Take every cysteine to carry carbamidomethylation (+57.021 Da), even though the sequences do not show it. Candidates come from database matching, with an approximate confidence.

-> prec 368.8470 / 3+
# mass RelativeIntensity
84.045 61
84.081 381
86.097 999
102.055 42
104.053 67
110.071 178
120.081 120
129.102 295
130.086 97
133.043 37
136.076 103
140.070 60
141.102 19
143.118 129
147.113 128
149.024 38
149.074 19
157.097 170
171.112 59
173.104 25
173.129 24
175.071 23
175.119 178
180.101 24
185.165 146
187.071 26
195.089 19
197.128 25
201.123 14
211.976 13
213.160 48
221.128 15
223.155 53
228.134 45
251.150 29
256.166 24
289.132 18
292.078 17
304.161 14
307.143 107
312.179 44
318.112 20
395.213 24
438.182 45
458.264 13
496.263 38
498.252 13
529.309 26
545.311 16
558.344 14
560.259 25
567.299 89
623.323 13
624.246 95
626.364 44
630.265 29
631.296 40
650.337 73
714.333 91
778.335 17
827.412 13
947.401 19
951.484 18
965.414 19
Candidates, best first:
  VGGIM(ox)ATM(ox)HR: 99%
Modified residues: oxidation on M5 and oxidation on M8; Theoretical neutral mass: 1103.5216 Da; Precursor error: -2.2 ppm; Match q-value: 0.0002
Fragment matches: immonium L/I = 86.097 | immonium M = 104.053 | immonium H = 110.071 | a2 = 129.102 | internal-GI-CO = 143.118 | b2 = 157.097 | internal-GI = 171.112 | y1 = 175.119 | internal-GGI = 228.134 | y5-H2O++ = 307.143 | y2 = 312.179 | y3-CH4SO = 395.213 | y4-CH4SO = 496.263 | y4 = 560.259 | y5-CH4SO = 567.299 | y5 = 631.296 | y6-CH4SO = 714.333 | y6 = 778.335

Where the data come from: The sample was prepared from Schistosoma mansoni. Sample conditions: material: male head; time: adult, 45 days after mouse infection; sex: male. Protein digestion was performed with trypsin.